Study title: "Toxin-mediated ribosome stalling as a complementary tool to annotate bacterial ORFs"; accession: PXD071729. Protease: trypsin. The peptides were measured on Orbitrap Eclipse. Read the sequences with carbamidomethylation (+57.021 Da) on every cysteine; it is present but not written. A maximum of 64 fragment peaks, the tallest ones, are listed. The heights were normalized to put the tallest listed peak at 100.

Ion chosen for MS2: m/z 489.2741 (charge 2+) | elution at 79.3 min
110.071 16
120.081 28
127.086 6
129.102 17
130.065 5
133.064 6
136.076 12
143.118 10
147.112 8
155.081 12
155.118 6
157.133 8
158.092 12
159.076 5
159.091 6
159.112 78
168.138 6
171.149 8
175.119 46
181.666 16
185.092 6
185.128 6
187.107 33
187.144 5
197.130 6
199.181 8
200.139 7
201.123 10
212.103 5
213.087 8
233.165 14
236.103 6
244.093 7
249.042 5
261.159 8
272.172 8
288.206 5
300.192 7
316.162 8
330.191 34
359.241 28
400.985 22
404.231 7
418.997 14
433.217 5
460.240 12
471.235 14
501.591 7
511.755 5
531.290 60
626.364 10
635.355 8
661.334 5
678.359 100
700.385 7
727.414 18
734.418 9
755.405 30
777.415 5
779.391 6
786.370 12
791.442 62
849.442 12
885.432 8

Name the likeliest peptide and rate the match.
#1 SVIFGDALR, very strong, 99%

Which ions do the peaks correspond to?
y1 175.12, y2 288.21, y3 359.24, y5 531.29, y6 678.36, y7 791.44, b2 187.11, b3 300.19, y1-17 158.09, y6-17 661.33, a2 159.11, internal AL-28 157.13, internal AL 185.13, internal IF-28 233.17, internal GDA 244.09, internal IF 261.16, immonium F 120.08